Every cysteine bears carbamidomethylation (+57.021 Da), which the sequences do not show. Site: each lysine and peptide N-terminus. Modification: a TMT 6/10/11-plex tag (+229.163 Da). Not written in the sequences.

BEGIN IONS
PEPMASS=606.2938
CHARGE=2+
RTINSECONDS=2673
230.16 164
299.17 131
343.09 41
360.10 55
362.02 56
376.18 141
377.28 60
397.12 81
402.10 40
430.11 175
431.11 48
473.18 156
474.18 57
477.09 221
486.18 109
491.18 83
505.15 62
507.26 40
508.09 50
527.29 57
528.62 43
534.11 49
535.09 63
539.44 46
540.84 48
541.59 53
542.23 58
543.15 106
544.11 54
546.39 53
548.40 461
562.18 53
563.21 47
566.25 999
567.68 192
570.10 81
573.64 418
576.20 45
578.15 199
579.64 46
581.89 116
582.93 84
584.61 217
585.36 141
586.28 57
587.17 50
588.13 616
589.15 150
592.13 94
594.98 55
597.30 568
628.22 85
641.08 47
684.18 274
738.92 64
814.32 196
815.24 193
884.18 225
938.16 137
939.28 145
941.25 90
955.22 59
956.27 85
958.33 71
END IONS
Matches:
- S[Phospho]MPNLGAGR	0.99
Formula: C44[13C]4H84N14[15N]O17PS; Monoisotopic mass: 1210.5732 Da; Share of listed intensity explained: 20%; Bonds covered: 4 of 8; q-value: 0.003; Observed mass: 1210.573 Da
Identified fragments: 360.10: y4+; 473.18: y5+; 684.18: y7+; 397.12: b1+; 570.10: y6-NH3+; 430.11: b2-H3PO4+; 527.29: b3-H3PO4+; 641.08: b4-H3PO4+; 939.28: b8-H3PO4+; 597.30: p-H2O++; 431.11: b2-H3PO4+ M+1; 474.18: y5+ M+1

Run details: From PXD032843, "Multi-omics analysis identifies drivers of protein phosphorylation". The sample was obtained from Mus musculus. Sample conditions: strain: Collaborative Cross strains (mixed in multiplex); material: liver; treatment: fasted 6 hours; extract: Fe-NTA phosphopeptide enrichment; multiplexed samples: male and female mice of 58 Collaborative Cross strains plus pooled reference. Proteolysis: trypsin. Fragmented using CID. Fragment masses are of low resolution, good to about 0.5 m/z.